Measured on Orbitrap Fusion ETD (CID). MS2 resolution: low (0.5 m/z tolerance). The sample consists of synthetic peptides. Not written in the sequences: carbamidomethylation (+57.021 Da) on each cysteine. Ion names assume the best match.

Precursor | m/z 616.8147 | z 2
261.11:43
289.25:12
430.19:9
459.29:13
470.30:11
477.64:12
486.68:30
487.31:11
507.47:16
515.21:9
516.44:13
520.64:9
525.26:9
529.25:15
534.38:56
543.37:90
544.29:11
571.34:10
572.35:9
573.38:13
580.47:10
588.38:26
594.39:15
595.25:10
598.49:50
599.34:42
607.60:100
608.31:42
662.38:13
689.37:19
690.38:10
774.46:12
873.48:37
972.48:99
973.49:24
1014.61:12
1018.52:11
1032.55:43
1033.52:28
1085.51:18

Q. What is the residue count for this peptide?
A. Length: 12 residues.

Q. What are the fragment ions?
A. 261.11 [y2], 430.19 [b4], 459.29 [y4], 470.30 [b5-17], 487.31 [b5], 543.37 [b11^2+], 571.34 [b6-17 or y5-17], 573.38 [y11^2+], 588.38 [y5 or b6], 607.60 [parent-18^2+], 774.46 [b8], 873.48 [b9], 972.48 [b10], 973.49 [b10 iso1], 1085.51 [b11]

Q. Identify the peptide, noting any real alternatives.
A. {"SRGEGTGEVVLE": "99%"}

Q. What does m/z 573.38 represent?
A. That's y11^2+ at m/z 573.38, in other words the last 11 residues (RGEGTGEVVLE), charge 2+.

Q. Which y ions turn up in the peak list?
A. y2, y4 and y11.

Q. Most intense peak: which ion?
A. That's parent-18^2+ at m/z 607.60, in other words the whole peptide after loss of water.